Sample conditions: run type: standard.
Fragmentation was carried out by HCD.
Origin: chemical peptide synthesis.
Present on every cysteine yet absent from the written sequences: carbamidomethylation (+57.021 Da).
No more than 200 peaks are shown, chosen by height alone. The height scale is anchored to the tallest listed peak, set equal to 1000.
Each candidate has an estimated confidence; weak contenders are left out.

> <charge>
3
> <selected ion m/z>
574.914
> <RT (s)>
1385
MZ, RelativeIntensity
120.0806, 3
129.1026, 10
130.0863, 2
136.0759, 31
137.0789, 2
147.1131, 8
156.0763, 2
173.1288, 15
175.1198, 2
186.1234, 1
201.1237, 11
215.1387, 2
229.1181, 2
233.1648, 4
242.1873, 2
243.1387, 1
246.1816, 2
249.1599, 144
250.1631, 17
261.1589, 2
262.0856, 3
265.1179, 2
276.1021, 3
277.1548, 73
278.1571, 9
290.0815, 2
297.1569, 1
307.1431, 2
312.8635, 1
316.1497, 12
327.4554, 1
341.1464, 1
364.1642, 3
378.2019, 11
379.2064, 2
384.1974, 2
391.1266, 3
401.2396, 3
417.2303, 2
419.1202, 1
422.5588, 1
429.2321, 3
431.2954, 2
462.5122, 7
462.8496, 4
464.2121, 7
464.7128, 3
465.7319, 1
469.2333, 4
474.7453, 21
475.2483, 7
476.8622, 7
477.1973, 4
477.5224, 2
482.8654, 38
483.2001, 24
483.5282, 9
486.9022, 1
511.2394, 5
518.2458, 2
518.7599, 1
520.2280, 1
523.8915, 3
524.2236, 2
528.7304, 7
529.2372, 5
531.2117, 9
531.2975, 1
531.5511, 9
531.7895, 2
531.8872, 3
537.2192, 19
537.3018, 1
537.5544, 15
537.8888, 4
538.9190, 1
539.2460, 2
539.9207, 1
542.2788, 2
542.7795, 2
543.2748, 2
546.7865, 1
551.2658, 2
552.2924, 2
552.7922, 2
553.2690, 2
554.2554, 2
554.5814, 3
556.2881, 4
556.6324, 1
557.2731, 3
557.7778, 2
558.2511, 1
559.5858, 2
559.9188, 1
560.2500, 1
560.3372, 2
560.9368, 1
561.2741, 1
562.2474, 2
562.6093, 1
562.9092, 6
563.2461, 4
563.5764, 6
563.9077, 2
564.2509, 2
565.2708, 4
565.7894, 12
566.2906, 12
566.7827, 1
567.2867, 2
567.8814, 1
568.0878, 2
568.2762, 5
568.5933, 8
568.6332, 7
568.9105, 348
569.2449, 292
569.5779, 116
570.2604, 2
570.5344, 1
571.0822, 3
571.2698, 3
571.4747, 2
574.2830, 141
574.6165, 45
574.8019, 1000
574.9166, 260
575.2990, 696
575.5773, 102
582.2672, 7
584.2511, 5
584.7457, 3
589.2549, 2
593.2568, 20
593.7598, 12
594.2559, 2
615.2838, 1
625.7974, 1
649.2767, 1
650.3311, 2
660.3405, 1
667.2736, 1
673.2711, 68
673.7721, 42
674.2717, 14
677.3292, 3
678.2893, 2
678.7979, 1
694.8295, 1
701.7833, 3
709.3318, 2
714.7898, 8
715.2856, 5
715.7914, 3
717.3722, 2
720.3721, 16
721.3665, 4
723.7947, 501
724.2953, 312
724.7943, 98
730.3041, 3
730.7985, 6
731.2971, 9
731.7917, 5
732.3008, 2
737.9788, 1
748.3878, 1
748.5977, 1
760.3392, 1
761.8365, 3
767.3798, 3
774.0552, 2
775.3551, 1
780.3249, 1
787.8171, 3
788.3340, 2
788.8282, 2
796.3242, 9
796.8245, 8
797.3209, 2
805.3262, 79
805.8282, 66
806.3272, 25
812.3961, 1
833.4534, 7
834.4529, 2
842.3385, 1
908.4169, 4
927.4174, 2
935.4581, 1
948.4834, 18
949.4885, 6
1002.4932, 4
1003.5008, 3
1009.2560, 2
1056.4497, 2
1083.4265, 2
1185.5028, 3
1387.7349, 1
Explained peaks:
y1 +K: 147.1131
y2 +C: 307.1431
y3 +G: 364.1642
y4 +F: 511.2394
y5 +A: 582.2672
y7 +GK: 767.3798
y7^2+: 384.1974
y8 +C: 927.4174
y8^2+: 464.2121
y9 +E: 1056.4497
y9^2+: 528.7304
y10 +E: 1185.5028
y10^2+: 593.2568
y11^2+ +C: 673.2711
y12^2+ +T: 723.7947
y12^3+: 482.8654
y13^2+ +Y: 805.3262
y13^3+: 537.2192
b2 +LY: 277.1548
b3 +T: 378.2019
b5 +CE: 667.2736
b6 +E: 796.3242
y1-H2O: 129.1026
y1-NH3: 130.0863
y10-H2O^2+: 584.2511
y10-NH3^2+: 584.7457
y12-H2O^2+: 714.7898
b4-H2O: 520.2280
a2: 249.1599
precursor-H2O^3+: 568.9105
precursor^3+: 574.9166
internal-GK: 186.1234
internal-TC: 262.0856
internal-YT: 265.1179
internal-CE: 290.0815
internal-TCE: 391.1266
internal-CEE: 419.1202
F immonium: 120.0806
Y immonium: 136.0759
Y immonium isotope: 137.0789
a2 isotope: 250.1631
b2 isotope: 278.1571
b3 isotope: 379.2064
y8^2+ isotope: 464.7128
y12^3+ isotope: 483.2001
y9^2+ isotope: 529.2372
y13^3+ isotope: 537.5544
y13^3+ 2nd isotope: 537.8888
precursor-H2O^3+ isotope: 569.2449
precursor-H2O^3+ 2nd isotope: 569.5779
y10^2+ isotope: 593.7598
y10^2+ 2nd isotope: 594.2559
y11^2+ isotope: 673.7721
y11^2+ 2nd isotope: 674.2717
y12-H2O^2+ isotope: 715.2856
y12-H2O^2+ 2nd isotope: 715.7914
y12^2+ isotope: 724.2953
y12^2+ 2nd isotope: 724.7943
b6 isotope: 797.3209
y13^2+ isotope: 805.8282
y13^2+ 2nd isotope: 806.3272
Candidate peptides:
1) LYTCEECGKAFGCK (very high)
Molecular formula: C72H111N19O24S3 | Monoisotopic mass: 1721.7211 Da | Intensity explained: 53% | Bond coverage: 12 of 13 | Neutral mass: 1721.720 Da